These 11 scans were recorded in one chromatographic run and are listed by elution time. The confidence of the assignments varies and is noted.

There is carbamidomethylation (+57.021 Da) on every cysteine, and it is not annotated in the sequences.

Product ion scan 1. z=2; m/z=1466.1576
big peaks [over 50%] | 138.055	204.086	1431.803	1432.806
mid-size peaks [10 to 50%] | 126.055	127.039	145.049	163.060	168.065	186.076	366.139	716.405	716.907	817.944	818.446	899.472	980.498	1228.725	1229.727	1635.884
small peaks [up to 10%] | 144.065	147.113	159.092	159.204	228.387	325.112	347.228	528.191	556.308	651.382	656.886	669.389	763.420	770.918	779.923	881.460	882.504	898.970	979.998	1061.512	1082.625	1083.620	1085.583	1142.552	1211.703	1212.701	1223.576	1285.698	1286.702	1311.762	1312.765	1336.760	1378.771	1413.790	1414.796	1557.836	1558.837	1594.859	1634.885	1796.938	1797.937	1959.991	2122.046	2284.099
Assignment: LGAEGKLN[Glycan:HexNAc2Hex8]VTVK 90%
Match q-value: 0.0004
Annotated peaks: Y1 iso1 = 1432.806 | HexNAc = 204.086 | Y1 = 1431.803 | HexNAc fragment = 138.055 | HexNAc-2H2O = 168.065 | Y1++ iso1 = 716.907 | Y0 iso1 = 1229.727 | Y2++ iso1 = 818.446 | Y0 = 1228.725 | Y1++ = 716.405 | HexNAc-H2O = 186.076 | HexHexNAc = 366.139 | Y3++ iso1 = 899.472 | Y2++ = 817.944 | Y2 iso1 = 1635.884 | Y3 iso1 = 1797.937 | Y3++ = 898.970 | Y2 = 1634.885 | b9 = 882.504 | b7 = 669.389 | Hex2HexNAc = 528.191 | Y3 = 1796.938 | HexNAc fragment = 144.065 | b11 iso1 = 1083.620 | b11 = 1082.625 | Y4++ = 979.998 | y3 = 347.228 | b6 = 556.308 | y1 = 147.113 | b7-H2O = 651.382

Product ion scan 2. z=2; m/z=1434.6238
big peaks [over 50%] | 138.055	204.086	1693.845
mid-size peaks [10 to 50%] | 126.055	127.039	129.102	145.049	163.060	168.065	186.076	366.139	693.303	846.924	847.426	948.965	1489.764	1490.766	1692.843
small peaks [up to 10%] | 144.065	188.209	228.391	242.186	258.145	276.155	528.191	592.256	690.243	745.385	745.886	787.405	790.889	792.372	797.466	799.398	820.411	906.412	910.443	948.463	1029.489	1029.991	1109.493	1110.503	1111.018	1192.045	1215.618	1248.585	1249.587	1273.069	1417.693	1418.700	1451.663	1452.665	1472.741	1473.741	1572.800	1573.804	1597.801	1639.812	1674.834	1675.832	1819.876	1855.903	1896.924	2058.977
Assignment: IKGWVN[Glycan:HexNAc2Hex6]VTSNDEK 90%
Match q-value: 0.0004
Annotated peaks: HexNAc = 204.086 | HexNAc fragment = 138.055 | Y1 = 1692.843 | HexNAc-2H2O = 168.065 | Y0 iso1 = 1490.766 | HexNAc-H2O = 186.076 | Y0 = 1489.764 | y1-H2O = 129.102 | HexHexNAc = 366.139 | Y1++ = 846.924 | y6 = 693.303 | Y0++ iso1 = 745.886 | y2 = 276.155 | Y2++ = 948.463 | y11 iso1 = 1249.587 | HexNAc fragment = 144.065 | y8 = 906.412 | y11 = 1248.585 | b7 = 797.466 | y5 = 592.256 | Y0++ = 745.385 | y7 = 792.372 | Hex2HexNAc = 528.191 | b2 = 242.186 | y2-H2O = 258.145 | Y3++ = 1029.489

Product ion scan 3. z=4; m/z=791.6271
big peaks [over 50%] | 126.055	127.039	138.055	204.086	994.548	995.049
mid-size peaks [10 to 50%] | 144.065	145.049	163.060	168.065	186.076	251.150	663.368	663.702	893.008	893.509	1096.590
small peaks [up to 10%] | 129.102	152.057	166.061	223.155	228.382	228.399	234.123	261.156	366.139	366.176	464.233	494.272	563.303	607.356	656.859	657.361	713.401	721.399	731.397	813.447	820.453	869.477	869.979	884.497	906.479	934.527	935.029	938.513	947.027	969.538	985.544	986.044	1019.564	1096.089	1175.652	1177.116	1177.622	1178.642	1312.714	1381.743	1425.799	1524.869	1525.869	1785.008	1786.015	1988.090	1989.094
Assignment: LHDKINGQIGVHIVN[Glycan:HexNAc2Hex6]K 90%
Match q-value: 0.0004
Annotated peaks: HexNAc fragment = 138.055 | Y1++ iso1 = 995.049 | HexNAc = 204.086 | Y1++ = 994.548 | HexNAc-2H2O = 168.065 | Y0++ iso1 = 893.509 | Y1+++ iso1 = 663.702 | HexNAc-H2O = 186.076 | Y0++ = 893.008 | Y1+++ = 663.368 | b2 = 251.150 | HexNAc fragment = 144.065 | Y2++ iso1 = 1096.590 | HexHexNAc = 366.139 | y1-H2O = 129.102 | Y3++ iso1 = 1177.622 | b5 = 607.356 | Y2++ = 1096.089 | b3 = 366.176 | b11 = 1175.652 | Y0 iso1 = 1786.015 | b12++ iso1 = 657.361 | b4 = 494.272 | b12++ = 656.859 | Y1 iso1 = 1989.094 | b8 = 906.479 | b9 = 1019.564 | b13 = 1425.799 | b14 iso1 = 1525.869 | Y0 = 1785.008 | a2 = 223.155 | b6 = 721.399 | b13++ = 713.401 | b12 = 1312.714 | Y3++ = 1177.116 | Y1 = 1988.090 | y2 = 261.156 | b14 = 1524.869

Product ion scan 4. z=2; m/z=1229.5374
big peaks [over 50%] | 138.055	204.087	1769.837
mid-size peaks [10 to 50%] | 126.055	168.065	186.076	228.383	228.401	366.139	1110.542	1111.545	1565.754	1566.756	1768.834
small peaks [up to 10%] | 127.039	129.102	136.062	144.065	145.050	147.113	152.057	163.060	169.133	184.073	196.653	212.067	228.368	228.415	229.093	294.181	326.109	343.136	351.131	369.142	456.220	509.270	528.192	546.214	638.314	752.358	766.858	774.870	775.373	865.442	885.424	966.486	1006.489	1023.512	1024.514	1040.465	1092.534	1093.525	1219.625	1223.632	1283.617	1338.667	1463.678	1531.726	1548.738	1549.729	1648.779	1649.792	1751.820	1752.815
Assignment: NNN[Glycan:HexNAc2Hex3]ISGTLNENTFK 90%
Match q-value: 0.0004
Annotated peaks: HexNAc = 204.087 | HexNAc fragment = 138.055 | HexNAc-2H2O = 168.065 | HexNAc-H2O = 186.076 | Y0 iso1 = 1566.756 | y10 iso1 = 1111.545 | y10 = 1110.542 | Y1 = 1768.834 | HexHexNAc = 366.139 | Y0 = 1565.754 | y9 iso1 = 1024.514 | y9 = 1023.512 | y6 = 752.358 | HexNAc fragment = 144.065 | b4 = 456.220 | y7 = 865.442 | b2 = 229.093 | y11 = 1223.632 | y4 = 509.270 | b3 = 343.136 | y1-H2O = 129.102 | y10-NH3 = 1093.525 | y5 = 638.314 | Hex2HexNAc = 528.192 | b10-NH3 = 1040.465 | b2-NH3 = 212.067 | y10-H2O = 1092.534 | y8 = 966.486 | y2 = 294.181 | y1 = 147.113 | b3-NH3 = 326.109 | y9-NH3 = 1006.489

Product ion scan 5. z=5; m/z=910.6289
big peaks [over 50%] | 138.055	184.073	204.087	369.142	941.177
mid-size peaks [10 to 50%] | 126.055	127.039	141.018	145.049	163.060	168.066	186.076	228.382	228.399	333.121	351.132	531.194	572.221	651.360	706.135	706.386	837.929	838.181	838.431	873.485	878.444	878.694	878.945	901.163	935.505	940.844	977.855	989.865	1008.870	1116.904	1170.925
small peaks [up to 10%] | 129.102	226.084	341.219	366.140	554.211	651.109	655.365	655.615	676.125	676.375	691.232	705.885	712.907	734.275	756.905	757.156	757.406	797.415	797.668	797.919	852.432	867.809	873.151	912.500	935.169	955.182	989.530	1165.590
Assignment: unassigned

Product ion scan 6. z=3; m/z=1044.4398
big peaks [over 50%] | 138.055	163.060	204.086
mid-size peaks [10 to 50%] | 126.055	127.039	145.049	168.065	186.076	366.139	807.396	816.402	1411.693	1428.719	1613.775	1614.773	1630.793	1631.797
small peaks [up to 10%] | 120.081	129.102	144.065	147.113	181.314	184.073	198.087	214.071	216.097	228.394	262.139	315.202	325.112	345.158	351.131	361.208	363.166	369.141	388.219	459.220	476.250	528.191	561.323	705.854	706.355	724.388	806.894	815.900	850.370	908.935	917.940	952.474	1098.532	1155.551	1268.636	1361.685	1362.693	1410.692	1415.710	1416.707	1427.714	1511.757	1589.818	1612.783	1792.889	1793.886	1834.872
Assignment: QSFIGGN[Glycan:HexNAc2Hex8]YSLVDK as its M+1 isotope 90%
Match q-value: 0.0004
Annotated peaks: HexNAc = 204.086 | HexNAc fragment = 138.055 | Y1 iso1 = 1631.797 | HexNAc-2H2O = 168.065 | Y1 = 1630.793 | HexNAc-H2O = 186.076 | HexHexNAc = 366.139 | Y1++ iso1 = 816.402 | Y0 iso1 = 1428.719 | Y0 = 1427.714 | Y1++ = 815.900 | b3 = 363.166 | y2 = 262.139 | HexNAc fragment = 144.065 | imm F = 120.081 | y1-H2O = 129.102 | b2 = 216.097 | y9 = 952.474 | y1 = 147.113 | y5 = 561.323 | Hex2HexNAc = 528.191 | y3 = 361.208 | b8-NH3 = 850.370 | y6 = 724.388 | b3-H2O = 345.158 | b2-H2O = 198.087 | b4-NH3 = 459.220 | b4 = 476.250

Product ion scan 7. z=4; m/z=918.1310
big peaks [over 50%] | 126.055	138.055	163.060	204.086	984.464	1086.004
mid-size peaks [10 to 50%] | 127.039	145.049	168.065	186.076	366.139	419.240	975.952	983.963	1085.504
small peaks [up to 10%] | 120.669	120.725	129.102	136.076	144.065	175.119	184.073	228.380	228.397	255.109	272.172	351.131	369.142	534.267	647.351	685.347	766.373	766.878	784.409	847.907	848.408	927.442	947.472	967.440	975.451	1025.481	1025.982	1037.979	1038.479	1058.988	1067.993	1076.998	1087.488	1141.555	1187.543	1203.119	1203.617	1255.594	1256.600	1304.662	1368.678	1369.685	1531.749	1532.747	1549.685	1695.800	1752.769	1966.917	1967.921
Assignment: N[Glycan:HexNAc2Hex8]GTYYLNGHYHIDFPR 90%
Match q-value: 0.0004
Annotated peaks: HexNAc = 204.086 | HexNAc fragment = 138.055 | Y0++ iso1 = 984.464 | HexNAc-2H2O = 168.065 | Y0++ = 983.963 | HexNAc-H2O = 186.076 | Y1++ = 1085.504 | y3 = 419.240 | HexHexNAc = 366.139 | HexNAc fragment = 144.065 | y10 iso1 = 1256.600 | y10 = 1255.594 | y13++ iso1 = 848.408 | y6 = 784.409 | imm Y = 136.076 | Y0 iso1 = 1967.921 | y9 = 1141.555 | y7 = 947.472 | y4 = 534.267 | y11 iso1 = 1369.685 | y2 = 272.172 | y12 iso1 = 1532.747 | y12++ iso1 = 766.878 | y12++ = 766.373 | y5 = 647.351 | y11 = 1368.678 | y13++ = 847.907 | y1 = 175.119 | b3-H2O = 255.109 | Y0 = 1966.917 | y12 = 1531.749

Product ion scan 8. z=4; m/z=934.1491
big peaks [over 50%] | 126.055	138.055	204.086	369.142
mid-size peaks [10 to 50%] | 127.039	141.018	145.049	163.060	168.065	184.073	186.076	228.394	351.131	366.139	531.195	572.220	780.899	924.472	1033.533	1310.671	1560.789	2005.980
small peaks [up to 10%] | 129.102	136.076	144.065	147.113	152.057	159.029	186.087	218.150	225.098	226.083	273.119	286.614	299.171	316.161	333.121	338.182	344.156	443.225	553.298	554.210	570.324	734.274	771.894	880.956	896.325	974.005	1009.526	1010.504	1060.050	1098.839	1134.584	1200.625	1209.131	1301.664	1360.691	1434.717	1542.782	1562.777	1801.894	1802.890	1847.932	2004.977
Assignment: GTNAVEYTNSSFSLLAK carrying about 1931 Da of N-glycan of unsettled composition, taking the precursor as the M+1 isotope peak 90%
Annotated peaks: HexNAc = 204.086 | HexNAc fragment = 138.055 | HexNAc-2H2O = 168.065 | HexNAc-H2O = 186.076 | Y1 iso1 = 2005.980 | HexHexNAc = 366.139 | Y0 iso1 = 1802.890 | HexNAc fragment = 144.065 | Y1 = 2004.977 | b4 = 344.156 | Y0 = 1801.894 | y2 = 218.150 | b5 = 443.225 | y1-H2O = 129.102 | a4 = 316.161 | b3 = 273.119 | imm Y = 136.076 | y1 = 147.113

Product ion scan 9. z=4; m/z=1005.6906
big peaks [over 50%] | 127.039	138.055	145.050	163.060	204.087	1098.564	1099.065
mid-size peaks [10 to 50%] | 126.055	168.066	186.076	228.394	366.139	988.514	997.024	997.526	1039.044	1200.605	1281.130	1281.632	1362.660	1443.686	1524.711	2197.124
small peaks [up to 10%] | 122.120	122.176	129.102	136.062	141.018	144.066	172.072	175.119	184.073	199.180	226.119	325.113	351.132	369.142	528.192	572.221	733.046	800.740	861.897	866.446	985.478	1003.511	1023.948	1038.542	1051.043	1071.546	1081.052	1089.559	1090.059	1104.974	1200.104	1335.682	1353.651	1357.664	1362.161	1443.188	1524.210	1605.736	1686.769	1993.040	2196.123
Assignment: LLQFNLFN[Glycan:HexNAc2Hex10]HTQNYGKR 90%
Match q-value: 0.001
Annotated peaks: Y1++ iso1 = 1099.065 | HexNAc = 204.087 | HexNAc fragment = 138.055 | Y1++ = 1098.564 | HexNAc-2H2O = 168.066 | Y2++ iso1 = 1200.605 | Y3++ iso1 = 1281.632 | Y4++ iso1 = 1362.660 | Y0++ iso1 = 997.526 | Y5++ iso1 = 1443.686 | Y1 iso1 = 2197.124 | HexNAc-H2O = 186.076 | Y0++ = 997.024 | HexHexNAc = 366.139 | Y3++ = 1281.130 | Y2++ = 1200.104 | Y1 = 2196.123 | y1 = 175.119 | Y4++ = 1362.161 | Y5++ = 1443.188 | HexNAc fragment = 144.066 | Hex2HexNAc = 528.192 | y7 = 866.446 | a2 = 199.180 | Y0 = 1993.040 | y8 = 1003.511 | y8-H2O = 985.478

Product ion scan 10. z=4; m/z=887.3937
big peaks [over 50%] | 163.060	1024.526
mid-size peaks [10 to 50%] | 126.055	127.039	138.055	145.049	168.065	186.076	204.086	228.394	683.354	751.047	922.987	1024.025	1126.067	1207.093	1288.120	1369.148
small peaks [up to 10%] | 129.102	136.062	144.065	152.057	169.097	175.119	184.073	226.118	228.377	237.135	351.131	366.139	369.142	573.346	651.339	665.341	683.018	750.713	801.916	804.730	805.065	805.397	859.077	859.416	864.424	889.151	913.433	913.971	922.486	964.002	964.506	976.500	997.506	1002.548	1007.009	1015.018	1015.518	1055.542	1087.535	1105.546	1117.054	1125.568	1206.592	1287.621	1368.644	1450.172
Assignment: unknown

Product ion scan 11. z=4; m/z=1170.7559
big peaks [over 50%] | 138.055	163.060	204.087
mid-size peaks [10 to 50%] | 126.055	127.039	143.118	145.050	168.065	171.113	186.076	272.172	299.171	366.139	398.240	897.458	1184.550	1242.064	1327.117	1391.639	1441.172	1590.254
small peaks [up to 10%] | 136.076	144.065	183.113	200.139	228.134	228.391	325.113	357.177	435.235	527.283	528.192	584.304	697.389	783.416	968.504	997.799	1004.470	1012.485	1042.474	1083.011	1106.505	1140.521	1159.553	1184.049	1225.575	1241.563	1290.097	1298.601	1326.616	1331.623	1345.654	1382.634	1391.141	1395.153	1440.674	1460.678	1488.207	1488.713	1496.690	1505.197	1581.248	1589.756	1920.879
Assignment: AVQVEGIDGVQYAAN[Glycan:HexNAc2Hex8]DSVFDNGYKYPR as its M+2 isotope 90%
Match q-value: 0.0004
Annotated peaks: HexNAc = 204.087 | HexNAc fragment = 138.055 | b3 = 299.171 | Y1++ iso1 = 1590.254 | HexNAc-2H2O = 168.065 | HexNAc-H2O = 186.076 | a2 = 143.118 | HexHexNAc = 366.139 | b2 = 171.113 | y7 = 897.458 | y2 = 272.172 | b4 = 398.240 | Y1++ = 1589.756 | int(VQ) = 228.134 | Y0++ iso1 = 1488.713 | y3 = 435.235 | y11 = 1345.654 | b5 = 527.283 | y9 = 1159.553 | HexNAc fragment = 144.065 | int(VQ-CO) = 200.139 | b7 = 697.389 | imm Y = 136.076 | y8 = 1012.485 | b6 = 584.304 | int(QVE) = 357.177 | Hex2HexNAc = 528.192 | y12 = 1460.678 | Y0++ = 1488.207 | b10 = 968.504 | y6 = 783.416 | y17++ = 1004.470

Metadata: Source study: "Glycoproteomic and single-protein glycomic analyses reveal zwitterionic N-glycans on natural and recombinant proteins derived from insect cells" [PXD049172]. Organisms in this study: Spodoptera frugiperda and Trichoplusia ni. Sample conditions: strain: Sf9; material: whole cell lysate; medium: IPL-41 medium without additives; time: 4 days; extract: tryptic glycopeptides, IP-HILIC enriched; fraction: IP-HILIC fraction 35. Protein digestion was performed with trypsin. Mass spectrometer used: Orbitrap Exploris 480.